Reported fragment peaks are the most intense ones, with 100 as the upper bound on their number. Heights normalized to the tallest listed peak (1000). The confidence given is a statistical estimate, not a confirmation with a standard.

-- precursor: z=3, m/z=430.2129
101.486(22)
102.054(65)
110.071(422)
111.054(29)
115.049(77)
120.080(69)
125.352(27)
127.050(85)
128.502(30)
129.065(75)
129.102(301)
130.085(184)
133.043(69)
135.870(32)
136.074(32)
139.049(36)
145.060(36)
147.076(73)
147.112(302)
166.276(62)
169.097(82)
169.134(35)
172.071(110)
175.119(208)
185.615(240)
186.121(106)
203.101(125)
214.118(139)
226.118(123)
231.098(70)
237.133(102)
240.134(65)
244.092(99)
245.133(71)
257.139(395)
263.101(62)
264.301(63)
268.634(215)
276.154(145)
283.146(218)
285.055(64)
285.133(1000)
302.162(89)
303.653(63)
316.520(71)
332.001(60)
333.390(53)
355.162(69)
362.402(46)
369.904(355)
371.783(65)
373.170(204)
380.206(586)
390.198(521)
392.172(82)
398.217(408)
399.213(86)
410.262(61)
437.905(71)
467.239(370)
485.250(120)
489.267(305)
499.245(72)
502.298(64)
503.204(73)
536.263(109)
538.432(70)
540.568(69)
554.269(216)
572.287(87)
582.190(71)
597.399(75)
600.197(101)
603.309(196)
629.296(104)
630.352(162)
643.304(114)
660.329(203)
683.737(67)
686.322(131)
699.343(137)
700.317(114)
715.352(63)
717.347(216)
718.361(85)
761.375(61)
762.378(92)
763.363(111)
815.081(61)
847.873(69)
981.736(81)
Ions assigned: 147.11 (y1), 276.15 (y2), 390.20 (y3), 489.27 (y4), 245.13 (y4²⁺), 603.31 (y5), 302.16 (y5²⁺), 660.33 (y6), 717.35 (y7), 285.13 (b2), 398.22 (b3), 485.25 (b4), 572.29 (b5), 629.30 (b6), 686.32 (b7), 129.10 (y1-H2O), 130.09 (y1-NH3), 373.17 (y3-NH3), 643.30 (y6-NH3), 699.34 (y7-H2O), 700.32 (y7-NH3), 380.21 (b3-H2O), 467.24 (b4-H2O), 554.27 (b5-H2O), 392.17 (b8-NH3²⁺), 257.14 (a2), 115.05 (int GG), 127.05 (int SG-H2O), 145.06 (int SG), 172.07 (int GN), 186.12 (int NV-CO), 214.12 (int NV), 244.09 (int NE), 102.05 (imm(E)), 110.07 (imm(H)), 120.08 (imm(F))
Shortlist:
* HFLSSGGNVNEK, very strong
Theoretical neutral mass: 1287.6208 Da
Bond coverage: 10 of 11
Observed mass: 1287.617 Da
Order not shown by the fragments: H1-F2

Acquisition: Experimental condition: run type: standard. Peptides were fragmented with HCD. The sample consists of synthetic peptides.